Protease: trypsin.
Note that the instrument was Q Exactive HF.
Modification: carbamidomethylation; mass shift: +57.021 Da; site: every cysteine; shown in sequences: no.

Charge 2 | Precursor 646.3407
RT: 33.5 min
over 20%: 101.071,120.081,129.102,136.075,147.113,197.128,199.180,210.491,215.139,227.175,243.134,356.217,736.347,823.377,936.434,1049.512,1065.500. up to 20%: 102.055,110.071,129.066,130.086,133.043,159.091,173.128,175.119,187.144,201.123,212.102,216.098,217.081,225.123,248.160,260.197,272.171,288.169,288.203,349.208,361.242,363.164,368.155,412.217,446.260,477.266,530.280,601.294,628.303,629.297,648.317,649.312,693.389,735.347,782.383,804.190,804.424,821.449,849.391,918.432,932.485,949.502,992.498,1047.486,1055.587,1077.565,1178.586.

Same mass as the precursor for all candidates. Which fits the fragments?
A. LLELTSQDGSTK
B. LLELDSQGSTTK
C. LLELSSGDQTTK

Option C: LLELSSGDQTTK.

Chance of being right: 99%
Fragment matches: 101.071 is immonium Q | 102.055 is immonium E | 129.102 is y(1)-H2O | 130.086 is y(1)-NH3 | 147.113 is y(1) | 199.180 is a(2) | 227.175 is b(2) | 248.160 is y(2) | 349.208 is y(3) | 356.217 is b(3) | 477.266 is y(4) | 649.312 is y(6) | 736.347 is y(7) | 823.377 is y(8) | 1047.486 is y(10)-H2O | 1065.500 is y(10) | 1178.586 is y(11)